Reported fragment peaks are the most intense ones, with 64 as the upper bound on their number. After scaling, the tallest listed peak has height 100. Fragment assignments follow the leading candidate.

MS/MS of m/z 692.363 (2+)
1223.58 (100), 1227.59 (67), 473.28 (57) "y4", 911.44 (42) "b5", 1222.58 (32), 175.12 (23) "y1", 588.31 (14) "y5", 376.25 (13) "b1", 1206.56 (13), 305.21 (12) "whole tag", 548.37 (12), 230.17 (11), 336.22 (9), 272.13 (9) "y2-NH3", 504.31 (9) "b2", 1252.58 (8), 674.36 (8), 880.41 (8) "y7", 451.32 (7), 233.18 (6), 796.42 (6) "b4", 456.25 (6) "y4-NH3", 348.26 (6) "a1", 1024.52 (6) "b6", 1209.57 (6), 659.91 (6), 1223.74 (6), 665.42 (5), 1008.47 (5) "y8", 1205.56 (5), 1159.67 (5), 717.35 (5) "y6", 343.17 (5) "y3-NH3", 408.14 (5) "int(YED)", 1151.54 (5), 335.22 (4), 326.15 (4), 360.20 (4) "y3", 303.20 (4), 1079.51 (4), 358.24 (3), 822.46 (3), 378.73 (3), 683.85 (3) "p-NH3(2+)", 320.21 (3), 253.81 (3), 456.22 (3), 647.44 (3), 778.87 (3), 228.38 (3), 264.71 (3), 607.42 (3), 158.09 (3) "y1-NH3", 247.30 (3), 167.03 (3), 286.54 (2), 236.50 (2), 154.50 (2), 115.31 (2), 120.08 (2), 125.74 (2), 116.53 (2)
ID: [TMTpro]-AQYEDIANR
Confidence: 0.99
Next best: none close
Modified residues: a TMTpro tag on the N-terminus
Theoretical neutral mass: 1382.7115 Da
Matched intensity: 38%
Observed mass: 1382.711 Da

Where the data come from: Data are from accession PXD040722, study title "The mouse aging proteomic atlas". The sample was taken from Mus musculus. Experimental condition: strain: C57BL/6J; genotype: wild type; mixed in run: ages 6, 15, 24 and 30 months. Protein cleavage by trypsin. MS used: Orbitrap Fusion Lumos.